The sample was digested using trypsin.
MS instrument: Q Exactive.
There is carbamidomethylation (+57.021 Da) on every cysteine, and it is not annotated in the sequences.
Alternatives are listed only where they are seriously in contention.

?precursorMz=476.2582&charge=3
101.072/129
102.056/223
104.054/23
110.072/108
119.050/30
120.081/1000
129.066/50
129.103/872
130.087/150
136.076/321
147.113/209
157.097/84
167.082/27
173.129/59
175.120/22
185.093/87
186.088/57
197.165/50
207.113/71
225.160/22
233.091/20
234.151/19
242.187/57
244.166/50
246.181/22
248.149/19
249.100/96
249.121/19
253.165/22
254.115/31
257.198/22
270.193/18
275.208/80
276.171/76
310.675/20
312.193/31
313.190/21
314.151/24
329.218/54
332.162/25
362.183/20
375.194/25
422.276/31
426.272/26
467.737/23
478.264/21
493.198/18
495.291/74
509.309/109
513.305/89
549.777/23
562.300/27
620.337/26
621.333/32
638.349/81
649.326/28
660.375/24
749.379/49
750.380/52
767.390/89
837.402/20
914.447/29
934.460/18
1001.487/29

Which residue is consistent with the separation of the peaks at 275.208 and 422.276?
Observed 147.068, residue mass 147.068, matched to phenylalanine (F).

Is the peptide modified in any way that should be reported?
No modifications to list.

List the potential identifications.
KLSPSFEESFKK
ID confidence: 99%

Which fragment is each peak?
[(102.056, "E immonium"), (120.081, "F immonium"), (129.103, "y1-H2O"), (130.087, "y1-NH3"), (147.113, "y1"), (157.097, "int(SP-CO)"), (167.082, "int(SP-H2O)"), (185.093, "int(SP)"), (225.160, "b2-NH3"), (242.187, "b2"), (248.149, "b5-H2O^2"), (257.198, "y2-H2O"), (275.208, "y2"), (276.171, "int(FK)"), (310.675, "y5-H2O^2"), (312.193, "b3-NH3"), (314.151, "int(PSF-H2O)"), (329.218, "b3"), (332.162, "int(PSF)"), (375.194, "y6-H2O^2"), (422.276, "y3"), (426.272, "b4"), (495.291, "b5-H2O"), (509.309, "y4"), (513.305, "b5"), (549.777, "y9^2"), (620.337, "y5-H2O"), (621.333, "y5-NH3"), (638.349, "y5"), (660.375, "b6"), (749.379, "y6-H2O"), (767.390, "y6"), (1001.487, "y8")]

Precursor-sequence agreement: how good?
The calculated value is m/z 476.2574, and the resulting error is +1.7 ppm.

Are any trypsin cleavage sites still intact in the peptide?
2 skipped, after K1 and K11.